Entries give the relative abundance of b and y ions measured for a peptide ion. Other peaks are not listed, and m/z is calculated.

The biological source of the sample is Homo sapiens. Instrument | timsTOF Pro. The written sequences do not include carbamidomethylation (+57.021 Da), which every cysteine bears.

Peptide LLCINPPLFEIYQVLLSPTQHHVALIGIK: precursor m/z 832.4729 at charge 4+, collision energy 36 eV
1) 387.206|60 b3
2) 430.302|81 y4
3) 543.386|60 y5
4) 558.338|60 y10++
5) 614.333|49 b5
6) 657.388|64 y12++
7) 700.904|100 y13++
8) 757.446|60 y14++
9) 813.988|100 y15++
10) 850.551|40 y8
11) 863.522|79 y16++
12) 927.552|75 y17++
13) 987.610|39 y9
14) 1009.083|69 y18++
15) 1065.625|27 y19++
16) 1068.591|12 b9
17) 1130.147|14 y20++
18) 1197.634|11 b10
19) 1310.718|26 b11
20) 1313.769|40 y12
21) 1400.801|11 y13

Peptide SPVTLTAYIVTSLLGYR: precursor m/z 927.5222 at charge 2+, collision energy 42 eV
1) 284.160|47 b3
2) 338.182|68 y2
3) 385.208|42 b4
4) 395.204|52 y3
5) 498.292|64 b5
6) 508.288|32 y4
7) 599.340|92 b6
8) 621.372|84 y5
9) 670.377|74 b7
10) 708.404|54 y6
11) 809.452|48 y7
12) 833.440|22 b8
13) 908.520|100 y8
14) 946.524|12 b9
15) 1021.604|59 y9
16) 1045.593|29 b10
17) 1146.641|52 b11
18) 1184.667|55 y10
19) 1255.704|54 y11
20) 1356.752|74 y12
21) 1459.841|25 b14
22) 1469.836|31 y13
23) 1570.884|12 y14
24) 1669.952|11 y15

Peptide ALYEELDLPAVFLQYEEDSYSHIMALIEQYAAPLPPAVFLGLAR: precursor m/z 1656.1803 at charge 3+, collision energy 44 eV
1) 416.262|82 y4
2) 834.388|49 b7
3) 947.472|80 b8
4) 1040.625|47 y10
5) 1214.630|41 b11
6) 1250.762|100 y12
7) 1321.799|35 y13
8) 1464.686|22 b25++
9) 1577.770|41 b27++

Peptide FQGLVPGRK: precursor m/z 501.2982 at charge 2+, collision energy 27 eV
1) 276.134|56 b2
2) 333.156|35 b3
3) 457.288|100 y4
4) 556.357|42 y5
5) 669.441|28 y6
6) 726.462|49 y7
7) 854.521|32 y8

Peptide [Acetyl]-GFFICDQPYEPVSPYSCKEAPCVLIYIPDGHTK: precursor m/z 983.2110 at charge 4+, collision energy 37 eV
1) 385.219|63 y3
2) 522.280|40 y9++
3) 557.268|98 y5
4) 1044.516|90 y18++
5) 1126.048|100 y19++
6) 1338.066|48 b22++
7) 1380.672|71 y24++

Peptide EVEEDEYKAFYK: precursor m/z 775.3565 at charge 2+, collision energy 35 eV
1) 310.176|24 y2
2) 358.161|9 b3
3) 457.245|63 y3
4) 487.203|100 b4
5) 528.282|69 y4
6) 602.230|9 b5
7) 656.377|49 y5
8) 819.440|59 y6
9) 894.336|16 b7
10) 948.483|53 y7
11) 1022.431|38 b8
12) 1063.510|39 y8
13) 1093.468|15 b9
14) 1192.552|48 y9
15) 1240.537|28 b10
16) 1321.595|52 y10

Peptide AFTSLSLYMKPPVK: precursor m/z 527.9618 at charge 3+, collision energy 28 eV
1) 343.234|56 y3
2) 431.746|37 y7++
3) 440.287|78 y4
4) 520.277|76 b5
5) 531.804|33 y9++
6) 568.382|51 y5
7) 588.346|52 y10++
8) 682.386|57 y12++
9) 699.422|93 y6
10) 862.486|52 y7
11) 975.570|24 y8
12) 1062.602|100 y9

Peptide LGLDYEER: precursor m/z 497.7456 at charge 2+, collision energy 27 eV
1) 284.197|7 b3
2) 304.162|16 y2
3) 399.224|7 b4
4) 433.204|18 y3
5) 596.267|49 y4
6) 691.330|5 b6
7) 711.294|100 y5
8) 824.378|23 y6
9) 881.400|83 y7

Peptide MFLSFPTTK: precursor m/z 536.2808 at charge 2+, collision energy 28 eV
1) 248.160|14 y2
2) 279.116|43 b2
3) 349.208|13 y3
4) 392.200|8 b3
5) 446.261|100 y4
6) 479.232|10 b4
7) 593.329|53 y5
8) 680.361|64 y6
9) 793.445|80 y7
10) 940.514|43 y8

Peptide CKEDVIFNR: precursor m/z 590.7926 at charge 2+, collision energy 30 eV
1) 289.133|57 b2
2) 289.162|58 y2
3) 418.175|67 b3
4) 436.230|56 y3
5) 533.202|97 b4
6) 549.314|79 y4
7) 632.271|27 b5
8) 648.383|100 y5
9) 763.410|78 y6
10) 892.423|51 b7
11) 892.452|94 y7
12) 1020.547|62 y8